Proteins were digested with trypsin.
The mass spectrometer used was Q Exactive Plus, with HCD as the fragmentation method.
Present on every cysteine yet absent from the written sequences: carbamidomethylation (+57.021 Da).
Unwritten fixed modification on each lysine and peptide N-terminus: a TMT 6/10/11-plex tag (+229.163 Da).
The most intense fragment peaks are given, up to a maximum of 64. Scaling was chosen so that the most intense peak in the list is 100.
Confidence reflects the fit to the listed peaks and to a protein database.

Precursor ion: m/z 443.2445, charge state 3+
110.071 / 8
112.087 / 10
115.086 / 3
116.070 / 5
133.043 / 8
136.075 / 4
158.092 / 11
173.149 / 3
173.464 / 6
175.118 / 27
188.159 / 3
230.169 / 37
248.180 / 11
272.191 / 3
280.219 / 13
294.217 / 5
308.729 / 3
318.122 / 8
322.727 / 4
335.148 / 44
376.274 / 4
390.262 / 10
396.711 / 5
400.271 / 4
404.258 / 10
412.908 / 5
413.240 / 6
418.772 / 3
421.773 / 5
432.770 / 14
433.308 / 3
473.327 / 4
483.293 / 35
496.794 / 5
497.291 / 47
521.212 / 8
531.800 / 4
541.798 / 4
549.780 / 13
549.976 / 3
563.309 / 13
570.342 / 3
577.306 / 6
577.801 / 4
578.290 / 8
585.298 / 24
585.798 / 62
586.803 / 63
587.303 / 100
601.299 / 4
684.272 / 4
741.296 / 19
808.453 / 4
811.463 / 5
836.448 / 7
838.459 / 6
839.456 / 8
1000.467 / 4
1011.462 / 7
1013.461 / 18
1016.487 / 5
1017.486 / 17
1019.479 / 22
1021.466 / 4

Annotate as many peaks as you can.
y1 +R 175.12
y2 +C 335.15
y4 +GE 521.21
y5 +Y 684.27
y6 +G 741.30
b1^2+ +K 294.22
b2^2+ +G 322.73
b3^2+ +Y 404.26
b4^2+ +G 432.77
b5^2+ +E 497.29
b6^2+ +C 577.31
y1-NH3 158.09
y2-NH3 318.12
immonium R-NH3 112.09
immonium C(cam) 133.04
immonium Y 136.08
cleaved tag 230.17

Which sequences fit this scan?
KGYGECR [very high]

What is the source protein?
Cytochrome c oxidase assembly protein (CTHT_0013400, G0S1F4, Chaetomium thermophilum), residues 50 to 56.

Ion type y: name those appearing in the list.
y1, y2, y4, y5 and y6.

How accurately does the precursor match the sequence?
With a calculated m/z of 443.2446, the error comes to -0.2 ppm.